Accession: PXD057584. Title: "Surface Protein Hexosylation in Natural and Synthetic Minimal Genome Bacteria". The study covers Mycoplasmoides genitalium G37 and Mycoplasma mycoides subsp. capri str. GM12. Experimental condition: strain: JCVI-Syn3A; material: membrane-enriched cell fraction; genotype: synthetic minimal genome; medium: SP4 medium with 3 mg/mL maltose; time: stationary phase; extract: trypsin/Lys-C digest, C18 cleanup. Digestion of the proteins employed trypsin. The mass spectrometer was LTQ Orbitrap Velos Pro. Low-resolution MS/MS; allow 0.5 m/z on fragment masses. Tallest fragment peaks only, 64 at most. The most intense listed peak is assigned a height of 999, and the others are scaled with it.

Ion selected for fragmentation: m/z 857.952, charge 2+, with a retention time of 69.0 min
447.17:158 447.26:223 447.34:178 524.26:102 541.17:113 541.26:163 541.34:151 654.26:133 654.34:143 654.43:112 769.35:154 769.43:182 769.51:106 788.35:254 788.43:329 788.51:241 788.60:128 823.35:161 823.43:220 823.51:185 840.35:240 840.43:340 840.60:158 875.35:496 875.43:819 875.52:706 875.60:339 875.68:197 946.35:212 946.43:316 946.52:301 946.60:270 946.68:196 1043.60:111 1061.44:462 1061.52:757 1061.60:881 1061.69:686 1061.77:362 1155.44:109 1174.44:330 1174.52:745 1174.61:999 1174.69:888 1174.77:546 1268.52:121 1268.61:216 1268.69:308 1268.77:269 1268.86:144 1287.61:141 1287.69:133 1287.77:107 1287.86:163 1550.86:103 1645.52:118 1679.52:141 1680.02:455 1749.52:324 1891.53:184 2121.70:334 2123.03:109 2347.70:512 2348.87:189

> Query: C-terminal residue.
K = lysine.

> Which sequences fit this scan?
LANEIIDASNNIGGSVK (confidence 99%)

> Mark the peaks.
447.26: y5, 788.43: y8, 875.43: y9, 946.43: y10, 1061.60: y11, 1174.61: y12, 1287.86: y13, 541.26: b5, 654.34: b6, 769.43: b7, 840.43: b8, 1155.44: b11, 1268.69: b12, 1043.60: y11-18, 524.26: b5-17, 823.43: b8-17, 1550.86: b16-18

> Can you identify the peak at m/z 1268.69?
m/z 1268.69 is identified as b12, representing the first 12 residues (LANEIIDASNNI), charge 1+.